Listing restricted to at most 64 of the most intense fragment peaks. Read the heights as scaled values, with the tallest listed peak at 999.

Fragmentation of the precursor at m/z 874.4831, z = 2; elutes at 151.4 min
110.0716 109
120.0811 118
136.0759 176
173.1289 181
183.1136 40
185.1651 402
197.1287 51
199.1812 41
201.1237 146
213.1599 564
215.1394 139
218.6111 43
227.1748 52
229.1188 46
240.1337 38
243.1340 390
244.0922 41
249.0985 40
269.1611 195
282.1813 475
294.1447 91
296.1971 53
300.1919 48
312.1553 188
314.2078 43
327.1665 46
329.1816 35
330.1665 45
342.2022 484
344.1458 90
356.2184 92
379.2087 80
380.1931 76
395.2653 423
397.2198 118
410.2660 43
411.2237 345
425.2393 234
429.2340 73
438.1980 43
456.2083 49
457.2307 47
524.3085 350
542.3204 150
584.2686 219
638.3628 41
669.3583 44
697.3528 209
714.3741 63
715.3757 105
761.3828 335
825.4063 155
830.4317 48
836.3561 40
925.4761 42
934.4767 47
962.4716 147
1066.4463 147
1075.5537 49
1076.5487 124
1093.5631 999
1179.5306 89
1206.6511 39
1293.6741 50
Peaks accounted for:
110.07	H immonium
173.13	LS-28 internal
183.11	LS-18 internal
185.17	a2
201.12	LS internal
213.16	b2
215.14	LE-28 internal
243.13	LE internal
269.16	y2
282.18	IPA internal
312.16	ELS-18 internal
314.21	a3
327.17	PASA internal
330.17	ELS internal
342.20	b3
356.22	LEL internal
379.21	y3-18
380.19	y3-17
397.22	y3
456.21	PASAE internal
524.31	b5-18
542.32	b5
584.27	PASAEQ internal
638.36	y5
925.48	y8
1075.55	y10-18
1076.55	y10-17
1093.56	y10
1206.65	y11
1293.67	y12
Matches:
1) VLELSIPASAEQIQHL 99%
PTMs: none; Monoisotopic mass: 1746.9516 Da; Share of listed intensity explained: 62%; Backbone bonds with an ion: 9 of 15; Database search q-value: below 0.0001; Taxon: Homo sapiens; Measured neutral mass: 1746.952 Da; Cleavage: one end was not made by the enzyme; Order taken from the database: V1-L2, P7-A8, S9-E11, Q12-I13, H15-L16

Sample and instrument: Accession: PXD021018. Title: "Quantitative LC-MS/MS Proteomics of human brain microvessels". This one is from Homo sapiens. Enzyme: trypsin. Mass spectrometer: Q Exactive HF. Fragmentation method: HCD.